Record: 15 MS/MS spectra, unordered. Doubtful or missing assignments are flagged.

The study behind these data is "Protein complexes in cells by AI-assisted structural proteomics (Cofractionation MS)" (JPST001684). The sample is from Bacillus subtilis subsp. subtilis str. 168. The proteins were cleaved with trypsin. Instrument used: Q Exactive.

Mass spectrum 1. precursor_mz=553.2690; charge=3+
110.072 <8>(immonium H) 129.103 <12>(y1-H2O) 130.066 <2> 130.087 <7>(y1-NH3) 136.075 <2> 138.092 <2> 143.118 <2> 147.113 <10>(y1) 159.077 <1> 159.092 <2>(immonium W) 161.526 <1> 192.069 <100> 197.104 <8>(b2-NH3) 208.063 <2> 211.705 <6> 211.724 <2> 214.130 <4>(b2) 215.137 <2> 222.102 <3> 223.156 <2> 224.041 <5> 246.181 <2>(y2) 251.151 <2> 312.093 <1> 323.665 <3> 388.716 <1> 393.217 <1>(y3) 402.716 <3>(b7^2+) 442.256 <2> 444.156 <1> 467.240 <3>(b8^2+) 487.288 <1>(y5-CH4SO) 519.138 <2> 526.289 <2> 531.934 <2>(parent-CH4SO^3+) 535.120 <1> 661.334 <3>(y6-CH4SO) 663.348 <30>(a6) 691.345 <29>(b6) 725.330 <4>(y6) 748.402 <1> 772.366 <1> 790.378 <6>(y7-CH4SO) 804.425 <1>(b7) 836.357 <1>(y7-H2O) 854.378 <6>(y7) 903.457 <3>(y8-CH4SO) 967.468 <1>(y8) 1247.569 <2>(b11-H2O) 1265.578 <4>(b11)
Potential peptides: {"GRPGWHIEC[+71.0371]SAM[+15.9949]VK": "90%"}
Species: Bacillus subtilis

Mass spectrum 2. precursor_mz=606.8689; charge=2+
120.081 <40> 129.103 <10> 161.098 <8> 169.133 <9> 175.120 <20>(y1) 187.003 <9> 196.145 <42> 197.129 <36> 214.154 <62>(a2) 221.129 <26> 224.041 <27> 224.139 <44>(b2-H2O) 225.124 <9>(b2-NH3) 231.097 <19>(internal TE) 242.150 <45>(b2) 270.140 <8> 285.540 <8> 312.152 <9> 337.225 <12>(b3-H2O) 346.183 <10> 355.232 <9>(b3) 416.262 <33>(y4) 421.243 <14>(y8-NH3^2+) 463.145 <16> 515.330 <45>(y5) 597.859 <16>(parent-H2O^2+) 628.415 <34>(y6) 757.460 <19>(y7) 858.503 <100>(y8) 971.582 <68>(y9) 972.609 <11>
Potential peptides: {"QLITEIVGLAR": "99%"}
Matched intensity: 67%
Species: Bacillus subtilis

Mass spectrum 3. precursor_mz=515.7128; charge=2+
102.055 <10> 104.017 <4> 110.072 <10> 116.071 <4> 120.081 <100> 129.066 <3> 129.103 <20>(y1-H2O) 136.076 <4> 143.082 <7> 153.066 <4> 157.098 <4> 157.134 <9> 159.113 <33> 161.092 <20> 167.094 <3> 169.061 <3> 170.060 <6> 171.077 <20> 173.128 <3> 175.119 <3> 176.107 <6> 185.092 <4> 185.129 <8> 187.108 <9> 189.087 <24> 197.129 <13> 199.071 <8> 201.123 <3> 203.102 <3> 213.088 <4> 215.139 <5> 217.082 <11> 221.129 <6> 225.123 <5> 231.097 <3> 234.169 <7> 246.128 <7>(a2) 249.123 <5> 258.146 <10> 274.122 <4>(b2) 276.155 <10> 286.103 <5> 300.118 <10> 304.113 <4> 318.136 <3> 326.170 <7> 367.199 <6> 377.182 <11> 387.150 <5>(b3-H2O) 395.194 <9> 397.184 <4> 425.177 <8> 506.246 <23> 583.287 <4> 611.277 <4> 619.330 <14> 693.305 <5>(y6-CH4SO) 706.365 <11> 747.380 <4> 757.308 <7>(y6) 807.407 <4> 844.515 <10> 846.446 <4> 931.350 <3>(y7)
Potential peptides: {"VC[+71.0371]MMNM[+15.9949]SK": "35%", "VC[+71.0371]MM[+15.9949]NMSK": "30%", "VC[+71.0371]M[+15.9949]MNMSK": "20%"}
Positional isomers that this scan does not fully resolve.
Species: Bacillus subtilis

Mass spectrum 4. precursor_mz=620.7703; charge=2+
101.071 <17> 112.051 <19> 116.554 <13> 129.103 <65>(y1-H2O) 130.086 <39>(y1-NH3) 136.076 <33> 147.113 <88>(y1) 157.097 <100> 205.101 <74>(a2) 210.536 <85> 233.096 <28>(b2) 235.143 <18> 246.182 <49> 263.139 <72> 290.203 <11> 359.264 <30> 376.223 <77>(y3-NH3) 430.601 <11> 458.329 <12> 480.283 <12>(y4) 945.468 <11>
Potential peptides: {"TMEDM(+15.99)HSVFK": "90%"}
Matched intensity: 44%
Species: Bacillus subtilis

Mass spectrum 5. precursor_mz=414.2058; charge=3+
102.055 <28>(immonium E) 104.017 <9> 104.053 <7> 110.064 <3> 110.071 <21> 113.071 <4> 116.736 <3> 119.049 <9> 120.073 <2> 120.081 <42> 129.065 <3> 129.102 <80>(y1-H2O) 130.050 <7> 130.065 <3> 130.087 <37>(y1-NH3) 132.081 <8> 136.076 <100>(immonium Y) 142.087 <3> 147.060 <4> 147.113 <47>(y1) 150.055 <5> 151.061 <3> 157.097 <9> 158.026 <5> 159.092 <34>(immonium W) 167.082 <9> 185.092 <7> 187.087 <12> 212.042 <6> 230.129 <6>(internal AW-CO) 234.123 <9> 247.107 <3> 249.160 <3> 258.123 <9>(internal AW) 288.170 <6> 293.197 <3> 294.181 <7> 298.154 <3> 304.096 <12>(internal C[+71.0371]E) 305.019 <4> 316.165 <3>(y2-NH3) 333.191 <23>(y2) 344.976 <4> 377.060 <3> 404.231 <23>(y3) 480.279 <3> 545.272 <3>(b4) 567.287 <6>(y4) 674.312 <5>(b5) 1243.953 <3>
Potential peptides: {"KLC[+71.0371]EEYAWK": "90%"}
Species: Bacillus subtilis

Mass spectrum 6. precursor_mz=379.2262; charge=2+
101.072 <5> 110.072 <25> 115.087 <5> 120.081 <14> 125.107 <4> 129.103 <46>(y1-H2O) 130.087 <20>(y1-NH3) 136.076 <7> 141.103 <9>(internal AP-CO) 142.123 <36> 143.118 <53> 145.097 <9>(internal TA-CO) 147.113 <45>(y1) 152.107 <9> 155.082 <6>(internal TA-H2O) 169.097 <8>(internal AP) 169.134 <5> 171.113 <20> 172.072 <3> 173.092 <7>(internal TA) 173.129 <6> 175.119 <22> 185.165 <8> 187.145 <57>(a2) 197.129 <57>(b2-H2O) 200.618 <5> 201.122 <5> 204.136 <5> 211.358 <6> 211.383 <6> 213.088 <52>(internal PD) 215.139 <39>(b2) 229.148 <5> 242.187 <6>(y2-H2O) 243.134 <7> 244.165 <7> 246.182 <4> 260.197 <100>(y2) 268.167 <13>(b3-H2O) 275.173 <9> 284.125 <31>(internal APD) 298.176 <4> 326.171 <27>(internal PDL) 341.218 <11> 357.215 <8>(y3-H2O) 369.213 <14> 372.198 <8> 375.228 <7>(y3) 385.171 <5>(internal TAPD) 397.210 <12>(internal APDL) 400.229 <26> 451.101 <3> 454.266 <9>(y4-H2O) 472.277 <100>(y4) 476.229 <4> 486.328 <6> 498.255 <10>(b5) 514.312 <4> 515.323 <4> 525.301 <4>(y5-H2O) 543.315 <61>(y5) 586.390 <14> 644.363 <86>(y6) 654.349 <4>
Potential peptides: {"ITAPDLK": "98%"}
Matched intensity: 68%
Species: Bacillus subtilis

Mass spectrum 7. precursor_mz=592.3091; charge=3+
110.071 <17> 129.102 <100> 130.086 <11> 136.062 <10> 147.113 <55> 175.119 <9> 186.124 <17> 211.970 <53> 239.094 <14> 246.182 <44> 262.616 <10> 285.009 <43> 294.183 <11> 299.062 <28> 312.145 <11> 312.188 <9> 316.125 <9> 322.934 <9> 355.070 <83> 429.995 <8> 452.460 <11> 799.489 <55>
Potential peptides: no reliable match

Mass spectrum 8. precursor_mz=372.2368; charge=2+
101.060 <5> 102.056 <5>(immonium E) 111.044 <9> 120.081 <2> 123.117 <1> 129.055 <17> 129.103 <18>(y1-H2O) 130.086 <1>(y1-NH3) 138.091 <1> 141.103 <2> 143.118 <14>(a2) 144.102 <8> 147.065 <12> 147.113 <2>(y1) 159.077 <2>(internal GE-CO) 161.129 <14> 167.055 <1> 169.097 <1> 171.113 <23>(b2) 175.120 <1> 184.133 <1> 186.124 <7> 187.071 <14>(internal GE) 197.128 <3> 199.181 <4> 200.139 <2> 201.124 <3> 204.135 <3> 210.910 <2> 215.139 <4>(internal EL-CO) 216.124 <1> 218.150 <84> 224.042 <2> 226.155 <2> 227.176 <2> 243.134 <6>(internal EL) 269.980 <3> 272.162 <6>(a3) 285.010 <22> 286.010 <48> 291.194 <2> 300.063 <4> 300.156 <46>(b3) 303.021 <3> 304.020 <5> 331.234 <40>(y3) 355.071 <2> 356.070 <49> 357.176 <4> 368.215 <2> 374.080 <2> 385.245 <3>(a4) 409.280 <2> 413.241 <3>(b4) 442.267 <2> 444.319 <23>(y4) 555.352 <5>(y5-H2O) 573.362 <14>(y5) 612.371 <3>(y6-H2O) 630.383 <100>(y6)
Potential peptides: {"IGELALK": "30%", "IGELAIK": "30%", "IGELLAK": "20%"}

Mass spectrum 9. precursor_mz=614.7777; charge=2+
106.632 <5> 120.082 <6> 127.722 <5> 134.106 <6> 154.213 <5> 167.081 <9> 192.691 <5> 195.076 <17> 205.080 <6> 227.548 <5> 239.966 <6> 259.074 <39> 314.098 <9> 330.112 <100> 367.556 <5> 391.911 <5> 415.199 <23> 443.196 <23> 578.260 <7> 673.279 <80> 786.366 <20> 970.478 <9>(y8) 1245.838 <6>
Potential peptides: {"(+42.01)-ESYQTSWASK": "55%"}

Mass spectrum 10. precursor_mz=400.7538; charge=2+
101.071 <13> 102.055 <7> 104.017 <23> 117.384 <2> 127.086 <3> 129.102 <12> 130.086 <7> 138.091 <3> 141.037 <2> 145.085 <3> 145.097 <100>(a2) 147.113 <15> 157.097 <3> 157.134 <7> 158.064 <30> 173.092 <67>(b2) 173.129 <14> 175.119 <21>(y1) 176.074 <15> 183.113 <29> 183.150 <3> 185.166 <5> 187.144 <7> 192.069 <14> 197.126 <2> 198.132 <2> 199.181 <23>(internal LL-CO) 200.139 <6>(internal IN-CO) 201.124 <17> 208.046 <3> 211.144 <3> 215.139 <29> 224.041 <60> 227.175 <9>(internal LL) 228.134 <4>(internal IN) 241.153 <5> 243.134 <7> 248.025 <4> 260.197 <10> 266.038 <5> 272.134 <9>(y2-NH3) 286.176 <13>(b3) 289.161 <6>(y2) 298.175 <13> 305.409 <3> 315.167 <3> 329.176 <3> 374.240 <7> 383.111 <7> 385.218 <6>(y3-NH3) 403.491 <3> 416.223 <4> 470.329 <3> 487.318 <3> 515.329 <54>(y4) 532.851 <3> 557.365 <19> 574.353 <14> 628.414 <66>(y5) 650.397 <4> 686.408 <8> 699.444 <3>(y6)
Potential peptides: {"TALLINR": "85%"}
Matched intensity: 46%
Species: Bacillus subtilis

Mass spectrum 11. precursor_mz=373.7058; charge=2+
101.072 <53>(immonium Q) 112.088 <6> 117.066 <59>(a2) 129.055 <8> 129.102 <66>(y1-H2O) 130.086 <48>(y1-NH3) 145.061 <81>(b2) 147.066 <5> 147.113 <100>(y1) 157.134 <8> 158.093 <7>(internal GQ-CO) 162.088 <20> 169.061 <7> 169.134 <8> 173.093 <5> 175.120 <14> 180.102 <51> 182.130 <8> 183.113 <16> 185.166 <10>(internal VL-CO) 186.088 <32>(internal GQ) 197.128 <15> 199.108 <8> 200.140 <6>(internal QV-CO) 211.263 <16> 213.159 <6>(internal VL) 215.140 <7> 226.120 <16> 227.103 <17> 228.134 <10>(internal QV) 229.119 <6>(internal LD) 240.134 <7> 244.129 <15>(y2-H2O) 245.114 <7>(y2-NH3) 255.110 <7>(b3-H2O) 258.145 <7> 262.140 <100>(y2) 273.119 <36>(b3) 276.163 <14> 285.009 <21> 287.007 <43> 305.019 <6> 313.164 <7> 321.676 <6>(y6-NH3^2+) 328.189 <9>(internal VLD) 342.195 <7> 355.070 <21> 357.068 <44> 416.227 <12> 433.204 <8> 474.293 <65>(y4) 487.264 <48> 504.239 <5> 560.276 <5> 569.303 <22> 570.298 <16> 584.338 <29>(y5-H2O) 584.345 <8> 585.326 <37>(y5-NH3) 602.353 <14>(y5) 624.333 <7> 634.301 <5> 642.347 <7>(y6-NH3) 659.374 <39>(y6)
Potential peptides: {"SGQVLDK": "85%"}
Matched intensity: 61%
Species: Bacillus subtilis

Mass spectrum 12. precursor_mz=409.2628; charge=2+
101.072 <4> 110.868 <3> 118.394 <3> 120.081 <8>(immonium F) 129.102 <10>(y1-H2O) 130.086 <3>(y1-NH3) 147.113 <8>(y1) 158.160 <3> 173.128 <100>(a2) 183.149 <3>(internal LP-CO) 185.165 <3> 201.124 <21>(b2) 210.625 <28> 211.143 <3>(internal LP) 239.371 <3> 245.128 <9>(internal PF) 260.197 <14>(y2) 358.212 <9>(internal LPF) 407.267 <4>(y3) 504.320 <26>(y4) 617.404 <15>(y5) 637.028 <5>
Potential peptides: {"TVLPFLK": "90%"}
Matched intensity: 82%
Species: Bacillus subtilis

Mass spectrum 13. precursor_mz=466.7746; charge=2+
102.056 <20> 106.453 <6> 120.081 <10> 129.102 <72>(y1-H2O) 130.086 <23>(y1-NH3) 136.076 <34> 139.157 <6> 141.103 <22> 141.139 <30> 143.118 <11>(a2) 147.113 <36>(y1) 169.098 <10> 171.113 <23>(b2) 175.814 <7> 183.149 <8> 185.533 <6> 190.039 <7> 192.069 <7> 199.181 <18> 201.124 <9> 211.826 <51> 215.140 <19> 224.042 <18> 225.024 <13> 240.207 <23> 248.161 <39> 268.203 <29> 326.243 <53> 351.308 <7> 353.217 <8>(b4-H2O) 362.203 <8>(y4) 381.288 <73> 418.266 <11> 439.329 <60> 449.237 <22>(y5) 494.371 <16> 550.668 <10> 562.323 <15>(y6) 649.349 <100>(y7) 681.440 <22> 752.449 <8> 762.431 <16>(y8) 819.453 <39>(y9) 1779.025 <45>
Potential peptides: {"LGISLSGTGK": "99%"}
Matched intensity: 35%
Species: Bacillus subtilis

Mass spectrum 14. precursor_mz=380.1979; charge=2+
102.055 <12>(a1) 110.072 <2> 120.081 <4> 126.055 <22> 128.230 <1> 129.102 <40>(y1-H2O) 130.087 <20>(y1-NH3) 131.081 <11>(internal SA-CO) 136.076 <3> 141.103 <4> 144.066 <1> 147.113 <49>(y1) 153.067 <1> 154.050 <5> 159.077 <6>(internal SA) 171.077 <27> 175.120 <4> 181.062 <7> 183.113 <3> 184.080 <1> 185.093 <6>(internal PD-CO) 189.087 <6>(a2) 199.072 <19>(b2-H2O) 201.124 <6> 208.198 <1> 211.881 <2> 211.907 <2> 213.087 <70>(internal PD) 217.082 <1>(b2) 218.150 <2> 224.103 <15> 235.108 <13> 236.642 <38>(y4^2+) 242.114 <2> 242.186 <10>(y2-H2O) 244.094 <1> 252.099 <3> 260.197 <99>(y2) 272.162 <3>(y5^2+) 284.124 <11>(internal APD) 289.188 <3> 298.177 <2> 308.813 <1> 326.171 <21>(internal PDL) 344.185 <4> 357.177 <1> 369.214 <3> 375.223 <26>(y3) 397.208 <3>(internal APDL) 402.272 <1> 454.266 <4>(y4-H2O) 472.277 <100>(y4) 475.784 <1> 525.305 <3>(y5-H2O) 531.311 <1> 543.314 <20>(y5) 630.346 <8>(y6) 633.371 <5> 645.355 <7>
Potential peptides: {"ESAPDLK": "95%"}
Matched intensity: 78%
Species: Bacillus subtilis

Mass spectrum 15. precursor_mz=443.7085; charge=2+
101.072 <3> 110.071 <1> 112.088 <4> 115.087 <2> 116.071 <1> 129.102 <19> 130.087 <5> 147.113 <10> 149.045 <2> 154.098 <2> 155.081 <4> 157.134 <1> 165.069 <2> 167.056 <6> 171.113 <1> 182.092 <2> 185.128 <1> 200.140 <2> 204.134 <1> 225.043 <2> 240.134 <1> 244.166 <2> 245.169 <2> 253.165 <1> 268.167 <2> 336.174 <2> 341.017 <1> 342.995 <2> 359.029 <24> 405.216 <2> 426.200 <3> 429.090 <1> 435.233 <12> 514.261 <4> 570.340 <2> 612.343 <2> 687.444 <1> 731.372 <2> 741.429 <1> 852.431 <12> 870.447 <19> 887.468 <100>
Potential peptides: none found